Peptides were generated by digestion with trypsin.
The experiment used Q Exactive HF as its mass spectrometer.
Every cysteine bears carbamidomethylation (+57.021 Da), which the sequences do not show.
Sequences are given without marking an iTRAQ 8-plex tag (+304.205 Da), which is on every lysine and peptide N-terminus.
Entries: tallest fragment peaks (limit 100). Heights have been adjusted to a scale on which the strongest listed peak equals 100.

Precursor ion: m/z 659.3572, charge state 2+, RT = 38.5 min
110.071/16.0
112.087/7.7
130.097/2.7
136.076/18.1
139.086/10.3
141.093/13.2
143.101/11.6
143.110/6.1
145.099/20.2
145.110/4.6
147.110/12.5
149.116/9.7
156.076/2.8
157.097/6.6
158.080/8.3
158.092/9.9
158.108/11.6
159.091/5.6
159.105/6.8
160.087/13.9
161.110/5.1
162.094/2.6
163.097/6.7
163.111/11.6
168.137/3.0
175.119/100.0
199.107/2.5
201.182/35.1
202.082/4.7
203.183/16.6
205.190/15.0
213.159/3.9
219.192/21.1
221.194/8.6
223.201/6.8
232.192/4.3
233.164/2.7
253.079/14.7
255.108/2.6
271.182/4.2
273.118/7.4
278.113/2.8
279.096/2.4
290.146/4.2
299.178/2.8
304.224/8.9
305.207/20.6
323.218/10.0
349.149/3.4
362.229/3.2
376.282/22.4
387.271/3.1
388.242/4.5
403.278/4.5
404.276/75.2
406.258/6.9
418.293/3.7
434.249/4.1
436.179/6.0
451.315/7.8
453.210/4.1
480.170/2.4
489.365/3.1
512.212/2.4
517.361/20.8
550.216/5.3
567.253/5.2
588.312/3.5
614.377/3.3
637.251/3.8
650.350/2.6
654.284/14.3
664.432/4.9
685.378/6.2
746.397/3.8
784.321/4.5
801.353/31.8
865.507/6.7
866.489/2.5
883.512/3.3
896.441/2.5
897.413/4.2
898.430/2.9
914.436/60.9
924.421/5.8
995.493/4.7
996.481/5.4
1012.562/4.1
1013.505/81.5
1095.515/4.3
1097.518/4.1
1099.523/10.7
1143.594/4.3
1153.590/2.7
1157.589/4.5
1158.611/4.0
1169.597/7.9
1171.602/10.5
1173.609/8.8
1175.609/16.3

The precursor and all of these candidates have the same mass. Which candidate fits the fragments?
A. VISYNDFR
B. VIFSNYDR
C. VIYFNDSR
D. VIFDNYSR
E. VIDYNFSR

VIFSNYDR, candidate B. Matched b and y ions per candidate: 6 for A, 12 for B, 6 for C, 8 for D and 6 for E.

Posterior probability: 0.99
Annotation: 112.09: imm(R-NH3), 136.08: imm(Y), 158.09: y1-NH3, 175.12: y1, 273.12: y2-NH3, 290.15: y2, 349.15: internal FSN, 376.28: a1, 404.28: b1, 436.18: y3-NH3, 453.21: y3, 480.17: internal SNYD, 489.37: a2, 512.21: internal FSNY, 517.36: b2, 567.25: y4, 637.25: y5-NH3, 650.35: p-H2O++, 654.28: y5, 664.43: b3, 784.32: y6-NH3, 801.35: y6, 865.51: b5, 897.41: y7-NH3, 914.44: y7, 1143.59: b7